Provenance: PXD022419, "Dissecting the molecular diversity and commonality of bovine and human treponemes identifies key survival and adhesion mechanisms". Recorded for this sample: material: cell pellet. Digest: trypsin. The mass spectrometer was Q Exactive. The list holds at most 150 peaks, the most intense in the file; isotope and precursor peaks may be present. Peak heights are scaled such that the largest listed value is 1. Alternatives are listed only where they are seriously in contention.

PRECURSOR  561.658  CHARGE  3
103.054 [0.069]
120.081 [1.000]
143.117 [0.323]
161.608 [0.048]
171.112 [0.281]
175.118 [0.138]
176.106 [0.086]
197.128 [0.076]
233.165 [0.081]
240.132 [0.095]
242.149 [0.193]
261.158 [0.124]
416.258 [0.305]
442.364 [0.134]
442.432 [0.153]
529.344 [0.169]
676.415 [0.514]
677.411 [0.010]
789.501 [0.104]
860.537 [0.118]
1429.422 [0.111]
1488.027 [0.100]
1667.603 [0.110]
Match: GLAAVQDPAALFIIQR
Match confidence: firm, 99%
Molecular formula: C77H127N21O21 | Theoretical neutral mass: 1681.9515 Da | Share of listed intensity explained: 79% | Cleavages seen: 8 of 15 | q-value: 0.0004 | Stretches of unproven order: G1-L2, A4-A9, I14-Q15
Interpreted peaks:
- 120.081: imm F
- 676.415: y5
- 143.117: a2
- 416.258: y3
- 171.112: b2
- 242.149: b3
- 529.344: y4
- 175.118: y1
- 261.158: internal-LF
- 860.537: y7
- 789.501: y6
- 240.132: internal-PAA
- 233.165: internal-LF-CO